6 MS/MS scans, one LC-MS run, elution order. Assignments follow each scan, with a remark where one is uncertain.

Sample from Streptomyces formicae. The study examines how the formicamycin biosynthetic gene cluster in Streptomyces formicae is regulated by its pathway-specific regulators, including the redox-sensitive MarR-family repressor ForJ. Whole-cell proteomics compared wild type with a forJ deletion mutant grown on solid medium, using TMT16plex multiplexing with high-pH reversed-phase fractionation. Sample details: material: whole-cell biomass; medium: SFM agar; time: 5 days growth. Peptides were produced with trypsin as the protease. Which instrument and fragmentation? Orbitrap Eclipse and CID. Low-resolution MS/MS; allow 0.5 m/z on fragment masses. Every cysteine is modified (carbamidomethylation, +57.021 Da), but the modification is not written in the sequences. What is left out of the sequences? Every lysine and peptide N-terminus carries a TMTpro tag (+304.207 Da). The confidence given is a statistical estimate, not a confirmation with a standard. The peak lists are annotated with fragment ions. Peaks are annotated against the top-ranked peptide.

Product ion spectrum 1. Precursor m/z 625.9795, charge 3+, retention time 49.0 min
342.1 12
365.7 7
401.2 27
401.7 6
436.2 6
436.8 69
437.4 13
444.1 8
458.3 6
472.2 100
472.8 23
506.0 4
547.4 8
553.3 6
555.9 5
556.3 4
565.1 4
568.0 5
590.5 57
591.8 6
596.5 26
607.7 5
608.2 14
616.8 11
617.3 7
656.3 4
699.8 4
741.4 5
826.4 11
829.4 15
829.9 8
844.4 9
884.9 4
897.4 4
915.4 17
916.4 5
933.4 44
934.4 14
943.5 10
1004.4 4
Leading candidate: unknown

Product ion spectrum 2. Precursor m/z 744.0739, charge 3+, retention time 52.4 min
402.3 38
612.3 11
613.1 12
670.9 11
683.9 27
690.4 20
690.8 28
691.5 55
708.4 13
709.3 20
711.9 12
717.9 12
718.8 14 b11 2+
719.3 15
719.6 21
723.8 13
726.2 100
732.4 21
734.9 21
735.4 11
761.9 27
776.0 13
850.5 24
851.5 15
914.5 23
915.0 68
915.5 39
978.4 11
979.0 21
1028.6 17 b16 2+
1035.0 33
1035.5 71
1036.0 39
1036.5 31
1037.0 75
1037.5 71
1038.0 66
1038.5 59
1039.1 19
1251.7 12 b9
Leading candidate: VQYAVDVDGNAGLRRHR
P(correct): 0.60
Other candidates: none found

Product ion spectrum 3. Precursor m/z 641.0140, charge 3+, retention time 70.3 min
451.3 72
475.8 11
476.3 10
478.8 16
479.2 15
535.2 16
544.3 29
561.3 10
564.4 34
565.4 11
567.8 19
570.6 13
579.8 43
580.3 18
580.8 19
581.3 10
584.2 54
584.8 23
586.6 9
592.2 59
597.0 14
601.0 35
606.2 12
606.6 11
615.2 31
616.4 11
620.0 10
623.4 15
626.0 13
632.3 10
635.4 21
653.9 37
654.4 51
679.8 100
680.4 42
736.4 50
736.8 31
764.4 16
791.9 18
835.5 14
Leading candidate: no reliable match

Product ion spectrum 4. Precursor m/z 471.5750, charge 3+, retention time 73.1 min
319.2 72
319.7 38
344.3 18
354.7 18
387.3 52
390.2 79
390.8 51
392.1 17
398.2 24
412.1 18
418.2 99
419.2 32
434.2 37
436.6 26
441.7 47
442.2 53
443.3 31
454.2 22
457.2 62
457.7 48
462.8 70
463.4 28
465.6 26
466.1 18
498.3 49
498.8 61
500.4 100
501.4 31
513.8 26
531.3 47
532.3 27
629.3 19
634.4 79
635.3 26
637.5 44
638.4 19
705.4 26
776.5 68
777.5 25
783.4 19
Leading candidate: no peptide assigned

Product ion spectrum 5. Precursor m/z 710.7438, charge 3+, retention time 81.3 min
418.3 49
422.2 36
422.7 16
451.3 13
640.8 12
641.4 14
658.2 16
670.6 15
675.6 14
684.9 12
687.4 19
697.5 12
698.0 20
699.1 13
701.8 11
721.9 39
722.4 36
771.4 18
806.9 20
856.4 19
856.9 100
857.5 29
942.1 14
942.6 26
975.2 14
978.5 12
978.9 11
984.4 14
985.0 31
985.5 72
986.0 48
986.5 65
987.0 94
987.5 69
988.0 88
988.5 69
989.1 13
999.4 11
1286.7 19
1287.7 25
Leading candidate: unknown

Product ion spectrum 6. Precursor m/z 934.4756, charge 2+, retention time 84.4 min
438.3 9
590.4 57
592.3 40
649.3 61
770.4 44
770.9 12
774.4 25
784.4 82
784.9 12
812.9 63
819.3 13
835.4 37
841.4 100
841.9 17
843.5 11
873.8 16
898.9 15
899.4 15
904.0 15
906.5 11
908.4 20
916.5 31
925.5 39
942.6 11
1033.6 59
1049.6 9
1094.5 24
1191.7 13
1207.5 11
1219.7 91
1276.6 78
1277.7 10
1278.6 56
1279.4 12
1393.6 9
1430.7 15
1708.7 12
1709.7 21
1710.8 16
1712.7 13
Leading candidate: unidentified